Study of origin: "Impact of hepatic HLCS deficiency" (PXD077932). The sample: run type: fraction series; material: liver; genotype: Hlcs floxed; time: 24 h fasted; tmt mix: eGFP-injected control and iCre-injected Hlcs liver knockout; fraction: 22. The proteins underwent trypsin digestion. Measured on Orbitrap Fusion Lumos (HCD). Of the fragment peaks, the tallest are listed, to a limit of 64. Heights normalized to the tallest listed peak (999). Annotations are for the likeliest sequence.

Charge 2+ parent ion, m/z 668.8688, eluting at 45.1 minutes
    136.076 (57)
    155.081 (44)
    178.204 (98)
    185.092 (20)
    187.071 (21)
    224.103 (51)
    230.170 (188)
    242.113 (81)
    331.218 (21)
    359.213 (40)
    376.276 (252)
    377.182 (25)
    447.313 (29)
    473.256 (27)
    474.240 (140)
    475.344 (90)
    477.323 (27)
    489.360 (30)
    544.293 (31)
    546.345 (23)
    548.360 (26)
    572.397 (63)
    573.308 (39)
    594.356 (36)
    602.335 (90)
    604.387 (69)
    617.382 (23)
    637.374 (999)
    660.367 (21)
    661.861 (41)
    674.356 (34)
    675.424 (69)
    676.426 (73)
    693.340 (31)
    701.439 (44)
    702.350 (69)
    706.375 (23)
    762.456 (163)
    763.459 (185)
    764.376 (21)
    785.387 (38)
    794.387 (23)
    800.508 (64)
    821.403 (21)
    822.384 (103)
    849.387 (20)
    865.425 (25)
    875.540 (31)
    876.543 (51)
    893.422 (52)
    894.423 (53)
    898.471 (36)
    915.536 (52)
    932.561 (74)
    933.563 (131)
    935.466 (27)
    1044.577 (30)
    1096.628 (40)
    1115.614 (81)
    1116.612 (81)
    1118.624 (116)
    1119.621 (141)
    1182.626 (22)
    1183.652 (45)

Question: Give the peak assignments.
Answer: 376.276 (y1), 475.344 (y2), 604.387 (y3), 675.424 (y4), 762.456 (y5), 875.540 (y6), 932.561 (y7), 155.081 (b2), 242.113 (b3), 915.536 (y7-NH3), 224.103 (b3-H2O), 136.076 (imm(Y)), 230.170 (tag ion)

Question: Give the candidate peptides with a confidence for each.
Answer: GPSYGLSAEVK(+229.16)
Estimated confidence: firm, 99%

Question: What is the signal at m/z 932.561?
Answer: For m/z 932.561, the assignment is y7: the last 7 residues (GLSAEVK), charge 1+.